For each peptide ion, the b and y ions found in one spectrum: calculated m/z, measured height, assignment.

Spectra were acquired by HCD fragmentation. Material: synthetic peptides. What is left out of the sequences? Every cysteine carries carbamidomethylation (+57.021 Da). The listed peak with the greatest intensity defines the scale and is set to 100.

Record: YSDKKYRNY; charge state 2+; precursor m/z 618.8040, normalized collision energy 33
537.272,100 [y8(2+)] / 743.383,69 [y5] / 615.289,61 [y4] / 436.243,33 [y6(2+)] / 986.505,25 [y7] /
871.478,24 [y6] / 493.756,21 [y7(2+)] / 528.267,20 [b8(2+)] / 452.225,15 [y3] / 1073.537,14 [y8] /
251.103,10 [b2] / 471.246,6 [b7(2+)] / 366.130,5 [b3] / 622.320,5 [b5] / 372.195,4 [y5(2+)] /
296.124,3 [y2] / 941.484,3 [b7] / 785.383,3 [b6]

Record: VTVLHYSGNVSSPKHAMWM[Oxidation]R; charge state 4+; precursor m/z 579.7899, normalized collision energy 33
635.295,100 [y16(3+)] / 201.123,84 [b2] / 883.909,77 [y15(2+)] / 623.795,70 [y10(2+)] / 536.763,62 [y8(2+)] /
847.370,57 [y6] / 673.329,56 [y11(2+)] / 802.377,53 [y14(2+)] / 710.311,52 [y5] / 739.695,51 [y19(3+)] /
971.495,49 [b9] / 424.189,46 [y6(2+)] / 175.119,33 [y1] / 952.438,29 [y16(2+)] / 639.274,25 [y4] /
672.989,24 [y17(3+)] / 758.861,24 [y13(2+)] / 706.012,20 [y18(3+)] / 1072.518,16 [y8] / 730.350,14 [y12(2+)] /
975.465,13 [y7] / 508.234,8 [y3] / 1246.582,8 [y10] / 857.452,7 [b8] / 550.335,7 [b5] /
488.236,7 [y7(2+)] / 839.439,6 [b16(2+)] / 358.177,6 [y8(3+)] / 387.188,5 [y9(3+)] / 429.229,4 [b8(2+)] /
486.251,4 [b9(2+)]

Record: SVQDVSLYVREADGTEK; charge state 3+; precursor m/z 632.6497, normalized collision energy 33
684.344,100 [y12(2+)] / 791.391,99 [y14(2+)] / 855.421,70 [y15(2+)] / 733.878,57 [y13(2+)] / 147.113,51 [y1] /
187.108,50 [b2] / 434.225,48 [y4] / 584.286,33 [y10(2+)] / 640.828,28 [y11(2+)] / 430.193,17 [b4] /
1167.564,16 [y10] / 502.754,13 [y9(2+)] / 1004.501,13 [y9] / 276.155,12 [y2] / 315.166,11 [b3] /
1367.680,7 [y12] / 905.432,6 [y8] / 1280.648,4 [y11] / 549.251,4 [y5]